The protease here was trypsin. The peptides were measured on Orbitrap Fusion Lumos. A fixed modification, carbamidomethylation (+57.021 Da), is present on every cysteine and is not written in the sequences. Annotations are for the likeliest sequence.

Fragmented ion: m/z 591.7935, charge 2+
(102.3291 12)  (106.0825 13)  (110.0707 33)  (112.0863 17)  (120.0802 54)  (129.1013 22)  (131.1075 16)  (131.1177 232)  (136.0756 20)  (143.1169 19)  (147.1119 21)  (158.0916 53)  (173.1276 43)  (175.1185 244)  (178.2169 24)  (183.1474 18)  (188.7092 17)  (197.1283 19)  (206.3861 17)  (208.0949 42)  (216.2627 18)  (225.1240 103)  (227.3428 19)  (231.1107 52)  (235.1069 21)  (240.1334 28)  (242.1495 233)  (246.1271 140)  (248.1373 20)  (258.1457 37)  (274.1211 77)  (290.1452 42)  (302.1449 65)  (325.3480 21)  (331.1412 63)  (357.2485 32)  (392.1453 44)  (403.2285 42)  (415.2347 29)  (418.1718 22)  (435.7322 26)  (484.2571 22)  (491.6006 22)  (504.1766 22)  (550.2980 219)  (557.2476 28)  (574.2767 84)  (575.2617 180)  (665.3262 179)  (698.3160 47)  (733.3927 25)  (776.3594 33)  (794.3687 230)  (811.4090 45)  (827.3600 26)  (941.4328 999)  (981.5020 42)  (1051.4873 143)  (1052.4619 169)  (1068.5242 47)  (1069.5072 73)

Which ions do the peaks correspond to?
175.1185 y1, 290.1452 y2, 403.2285 y3, 550.2980 y4, 665.3262 y5, 794.3687 y6, 941.4328 y7, 242.1495 b2, 158.0916 y1-NH3, 776.3594 y6-H2O, 1051.4873 y8-H2O, 1052.4619 y8-NH3, 225.1240 b2-NH3, 392.1453 internal FED, 112.0863 R-NH3 immonium, 120.0802 F immonium

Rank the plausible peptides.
{"LQFEDFIDR": 0.99}

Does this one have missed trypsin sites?
None.